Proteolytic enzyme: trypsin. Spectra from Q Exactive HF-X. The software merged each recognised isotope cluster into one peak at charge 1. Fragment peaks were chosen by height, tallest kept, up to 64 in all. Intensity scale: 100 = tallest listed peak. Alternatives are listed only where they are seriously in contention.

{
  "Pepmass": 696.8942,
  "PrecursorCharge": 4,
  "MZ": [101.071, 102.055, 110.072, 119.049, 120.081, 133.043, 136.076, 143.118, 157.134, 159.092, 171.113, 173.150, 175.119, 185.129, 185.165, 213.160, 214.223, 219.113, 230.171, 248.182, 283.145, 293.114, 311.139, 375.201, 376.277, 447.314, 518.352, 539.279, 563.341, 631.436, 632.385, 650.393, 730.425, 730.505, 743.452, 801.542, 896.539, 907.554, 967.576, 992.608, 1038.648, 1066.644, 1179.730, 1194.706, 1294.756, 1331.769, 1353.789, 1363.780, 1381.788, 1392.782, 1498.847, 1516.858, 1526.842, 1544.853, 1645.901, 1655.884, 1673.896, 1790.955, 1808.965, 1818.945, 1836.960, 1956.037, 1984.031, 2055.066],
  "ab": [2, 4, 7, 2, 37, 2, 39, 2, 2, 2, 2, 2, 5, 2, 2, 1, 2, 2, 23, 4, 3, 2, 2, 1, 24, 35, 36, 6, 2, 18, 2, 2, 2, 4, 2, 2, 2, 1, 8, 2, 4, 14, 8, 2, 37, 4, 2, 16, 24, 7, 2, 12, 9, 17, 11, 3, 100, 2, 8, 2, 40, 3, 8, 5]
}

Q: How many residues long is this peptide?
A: Length: 19 residues.

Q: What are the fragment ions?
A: 376.28 (y1) | 447.31 (y2) | 518.35 (y3) | 631.44 (y4) | 730.51 (y5) | 801.54 (y6) | 539.28 (b3) | 896.54 (b4) | 967.58 (b5) | 1066.64 (b6) | 1179.73 (b7) | 1294.76 (b8) | 1381.79 (b9) | 1544.85 (b10) | 1673.90 (b11) | 1836.96 (b12) | 1984.03 (b13) | 2055.07 (b14) | 1363.78 (b9-H2O) | 1526.84 (b10-H2O) | 1655.88 (b11-H2O) | 1818.95 (b12-H2O) | 1038.65 (a6) | 1353.79 (a9) | 1516.86 (a10) | 1645.90 (a11) | 1808.97 (a12) | 1956.04 (a13) | 1392.78 (prec++) | 143.12 (int(AV-CO)) | 157.13 (int(LA-CO)) | 171.11 (int(AV)) | 185.13 (int(LA)) | 185.17 (int(VL-CO)) | 213.16 (int(VL)) | 219.11 (int(FA)) | 283.15 (int(YF-CO)) | 293.11 (int(YE)) | 311.14 (int(YF)) | 102.06 (immonium E) | 110.07 (immonium H) | 120.08 (immonium F) | 136.08 (immonium Y) | 230.17 (cleaved tag)

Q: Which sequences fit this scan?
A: [+229.1629]-GHDK[+229.1629]AVLDSYEYFAVLAAK[+229.1629]
Confidence: 99%
Lower-ranked matches: none

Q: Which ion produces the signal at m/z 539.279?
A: The peak at m/z 539.279 comes from b3, that is, the first 3 residues (GHD), charge 1+.

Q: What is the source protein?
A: Small ribosomal subunit protein uS10m (MRPS10, P82664), residues 82 to 100.

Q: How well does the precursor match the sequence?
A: The theoretical value, m/z 696.8939, yields a relative error of +0.4 ppm.